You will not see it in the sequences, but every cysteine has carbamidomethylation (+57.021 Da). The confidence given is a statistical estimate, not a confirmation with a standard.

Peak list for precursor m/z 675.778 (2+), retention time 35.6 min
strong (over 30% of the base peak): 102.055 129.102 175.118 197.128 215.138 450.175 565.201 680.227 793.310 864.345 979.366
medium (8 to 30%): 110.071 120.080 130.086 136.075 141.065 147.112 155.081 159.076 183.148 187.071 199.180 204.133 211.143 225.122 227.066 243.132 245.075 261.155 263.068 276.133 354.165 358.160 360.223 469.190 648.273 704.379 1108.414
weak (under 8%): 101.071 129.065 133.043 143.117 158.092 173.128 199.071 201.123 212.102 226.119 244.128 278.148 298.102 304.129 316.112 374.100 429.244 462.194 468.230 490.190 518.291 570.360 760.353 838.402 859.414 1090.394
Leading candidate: ELEDALDDCDR, very strong, 99%
Modified residues: only the fixed ones
Molecular formula: C52H83N15O25S
Backbone bonds with an ion: 8 of 10
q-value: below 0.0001
Source protein: Iron starvation induced protein (ISIP2A, B7FYL2)
Species: Phaeodactylum tricornutum
Neutral mass: 1349.541 Da
Order not fixed by the main ion series: E1-L2, C9-D10
Peak assignments: 175.118 = y1 | 450.175 = y3 | 565.201 = y4 | 680.227 = y5 | 793.310 = y6 | 864.345 = y7 | 979.366 = y8 | 490.190 = y8^2+ | 1108.414 = y9 | 243.132 = b2 | 158.092 = y1-NH3 | 1090.394 = y9-H2O | 225.122 = b2-H2O | 354.165 = b3-H2O | 469.190 = b4-H2O | 102.055 = a1 | 215.138 = a2 | 159.076 = int DA-CO | 187.071 = int DA | 227.066 = int ED-H2O | 245.075 = int ED | 298.102 = int EDA-H2O | 316.112 = int EDA | 358.160 = int LED | 133.043 = imm(C(cam))

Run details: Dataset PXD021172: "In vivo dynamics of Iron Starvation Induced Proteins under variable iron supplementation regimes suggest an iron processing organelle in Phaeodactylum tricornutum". Sample from Phaeodactylum tricornutum. The study follows the in vivo localisation of fluorescently tagged iron starvation induced proteins in the diatom Phaeodactylum tricornutum under different iron sources and iron status. A global proteomic analysis compared iron-deficient cells with iron-deficient cells exposed to the siderophore-analogue gallium-desferrichrome (Ga(III)-DFCH) to identify cellular responses to siderophores. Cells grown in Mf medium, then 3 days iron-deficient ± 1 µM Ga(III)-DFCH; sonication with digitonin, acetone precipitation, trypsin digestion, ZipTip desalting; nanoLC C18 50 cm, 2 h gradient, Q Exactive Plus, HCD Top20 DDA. Conditions of this sample: material: cells. Protein cleavage by trypsin. MS/MS acquired on Q Exactive Plus.